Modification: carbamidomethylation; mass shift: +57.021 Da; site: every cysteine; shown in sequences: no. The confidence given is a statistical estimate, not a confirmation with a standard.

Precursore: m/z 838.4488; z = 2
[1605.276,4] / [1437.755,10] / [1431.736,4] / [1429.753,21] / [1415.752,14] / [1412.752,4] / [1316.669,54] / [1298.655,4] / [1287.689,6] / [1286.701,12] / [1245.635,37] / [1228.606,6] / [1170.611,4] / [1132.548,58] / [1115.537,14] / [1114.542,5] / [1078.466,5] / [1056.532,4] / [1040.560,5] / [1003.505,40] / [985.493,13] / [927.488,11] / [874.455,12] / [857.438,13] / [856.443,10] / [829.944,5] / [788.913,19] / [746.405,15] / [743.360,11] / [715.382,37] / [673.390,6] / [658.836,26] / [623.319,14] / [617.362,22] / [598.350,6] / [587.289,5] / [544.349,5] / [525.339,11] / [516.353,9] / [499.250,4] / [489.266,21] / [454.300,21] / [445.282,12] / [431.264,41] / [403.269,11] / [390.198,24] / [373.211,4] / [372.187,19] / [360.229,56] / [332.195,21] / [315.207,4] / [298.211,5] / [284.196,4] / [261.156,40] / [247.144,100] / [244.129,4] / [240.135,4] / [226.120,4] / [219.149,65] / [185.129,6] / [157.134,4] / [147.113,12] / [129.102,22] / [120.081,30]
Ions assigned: 147.113 y1+ +K, 261.156 y2+ +N, 390.198 y3+ +E, 489.266 y4+ +V, 617.362 y5+ +K, 746.405 y6+ +E, 874.455 y7+ +Q, 1003.505 y8+ +E, 1132.548 y9+ +E, 1245.635 y10+ +L, 623.319 y10++, 1316.669 y11+ +A, 658.836 y11++, 1429.753 y12+ +L, 715.382 y12++, 788.913 y13++ +F, 247.144 b2+ +VF, 360.229 b3+ +L, 431.264 b4+ +A, 544.349 b5+ +L, 673.390 b6+ +E, 1286.701 b11+, 1415.752 b12+ +E, 129.102 y1-H2O+, 244.129 y2-NH3+, 372.187 y3-H2O+, 857.438 y7-NH3+, 985.493 y8-H2O+, 1114.542 y9-H2O+, 1228.606 y10-NH3+, 1298.655 y11-H2O+, 1170.611 b10-NH3+, 219.149 a2+, 403.269 a4+, 516.353 a5+, 157.134 LA-CO internal, 185.129 LA internal, 298.211 LAL internal, 332.195 FLA internal, 445.282 FLAL internal, 120.081 immonium F
ID: VFLALEEQEKVENK 99%
Modifications: none
Elemental formula: C75H122N18O25
Monoisotopic mass: 1674.8829 Da
Matched intensity: 85%
Protein: Centrosomal protein 43 (CEP43, O95684)
Stretches of unproven order: none

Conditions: The sample under study is from Homo sapiens. Frag. method: HCD.